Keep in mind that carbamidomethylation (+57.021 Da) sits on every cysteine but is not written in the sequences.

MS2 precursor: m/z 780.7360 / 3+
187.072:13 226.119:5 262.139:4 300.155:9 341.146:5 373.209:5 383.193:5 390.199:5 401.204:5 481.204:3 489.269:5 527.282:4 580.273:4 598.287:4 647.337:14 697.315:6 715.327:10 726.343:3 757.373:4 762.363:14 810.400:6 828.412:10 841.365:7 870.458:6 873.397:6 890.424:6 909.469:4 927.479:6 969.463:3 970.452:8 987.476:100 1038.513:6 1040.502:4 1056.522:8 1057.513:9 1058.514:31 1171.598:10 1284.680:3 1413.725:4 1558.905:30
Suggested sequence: DALTEGGAIVELIAPQDGTVQDK
How sure: 0.99
Modified residues: none
Elemental formula: C100H166N26O38
Monoisotopic mass: 2339.1856 Da
Mass error: +0.2 ppm
Share of listed intensity explained: 82%
Backbone bonds with an ion: 16 of 22
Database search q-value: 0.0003
Source protein: Catalase (katE, A0ABY3ZCM1)
Location: 555-577
Protein's organism: Streptomyces rimosus
Order not shown by the fragments: D1-A2, E5-A8, G18-T19, D22-K23
Assigned peaks:
b2	187.072
internal-PQ	226.119
y2	262.139
b3	300.155
internal-PQD	341.146
a4	373.209
b4-H2O	383.193
y3	390.199
b4	401.204
y4	489.269
internal-PQDGTV	598.287
y6	647.337
b8-H2O	697.315
b8	715.327
y7	762.363
b9-H2O	810.400
b9	828.412
y8-NH3	873.397
y8	890.424
b10-H2O	909.469
b10	927.479
y9-H2O	969.463
y9-NH3	970.452
y9	987.476
b11-H2O	1038.513
y10-H2O	1040.502
b11	1056.522
y10	1058.514
y11	1171.598
y12	1284.680
y13	1413.725

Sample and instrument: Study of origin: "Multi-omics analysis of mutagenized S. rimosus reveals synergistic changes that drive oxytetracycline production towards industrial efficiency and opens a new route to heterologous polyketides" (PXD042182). The analysed material came from Streptomyces rimosus subsp. rimosus. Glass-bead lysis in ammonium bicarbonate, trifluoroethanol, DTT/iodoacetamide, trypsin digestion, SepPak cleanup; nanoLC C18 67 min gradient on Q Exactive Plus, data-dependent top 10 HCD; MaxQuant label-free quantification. Sample details: material: cells. Protein digestion was performed with trypsin. The software merged each recognised isotope cluster into one peak at charge 1.